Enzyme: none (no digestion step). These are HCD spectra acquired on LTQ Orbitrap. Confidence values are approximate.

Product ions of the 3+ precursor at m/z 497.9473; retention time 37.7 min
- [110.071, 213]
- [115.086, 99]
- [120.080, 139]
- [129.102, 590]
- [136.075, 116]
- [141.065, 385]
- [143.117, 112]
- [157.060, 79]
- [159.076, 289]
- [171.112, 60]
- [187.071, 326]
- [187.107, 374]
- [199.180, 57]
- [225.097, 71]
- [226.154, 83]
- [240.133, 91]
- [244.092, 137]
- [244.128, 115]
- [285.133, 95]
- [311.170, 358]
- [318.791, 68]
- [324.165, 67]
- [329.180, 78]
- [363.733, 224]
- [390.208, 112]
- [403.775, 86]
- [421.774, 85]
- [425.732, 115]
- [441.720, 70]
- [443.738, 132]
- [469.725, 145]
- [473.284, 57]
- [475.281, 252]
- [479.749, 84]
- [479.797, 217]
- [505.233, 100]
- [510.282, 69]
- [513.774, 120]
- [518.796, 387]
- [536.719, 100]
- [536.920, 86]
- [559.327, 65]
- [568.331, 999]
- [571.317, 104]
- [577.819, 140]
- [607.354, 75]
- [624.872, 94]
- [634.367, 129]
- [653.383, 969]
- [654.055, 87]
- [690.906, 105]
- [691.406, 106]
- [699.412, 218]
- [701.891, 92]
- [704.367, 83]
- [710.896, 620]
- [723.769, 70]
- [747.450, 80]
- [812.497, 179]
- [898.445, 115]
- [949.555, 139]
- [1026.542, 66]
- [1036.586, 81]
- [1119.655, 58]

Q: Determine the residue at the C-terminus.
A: Alanine (A).

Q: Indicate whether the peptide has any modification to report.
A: Nope.

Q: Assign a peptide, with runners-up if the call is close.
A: ADGIVSHLKKQAGPA - 0.99

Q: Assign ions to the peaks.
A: y2 (187.107), y3 (244.128), y6 (571.317), y7 (699.412), y8 (812.497), y9 (949.555), y9²⁺ (475.281), y10 (1036.586), y10²⁺ (518.796), y11²⁺ (568.331), y12²⁺ (624.872), y13²⁺ (653.383), y14²⁺ (710.896), b2 (187.071), b3 (244.092), b14²⁺ (701.891), y10-NH3²⁺ (510.282), y11-H2O²⁺ (559.327), a2 (159.076), internal GI-CO (143.117), internal GI (171.112), internal SH (225.097), internal VSH (324.165), Imm-H (110.071)

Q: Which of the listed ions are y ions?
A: y2, y3, y6, y7, y8, y9, y10, y11, y12, y13 and y14.

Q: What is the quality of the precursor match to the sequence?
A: Calculated m/z 497.9475 implies an error of -0.3 ppm.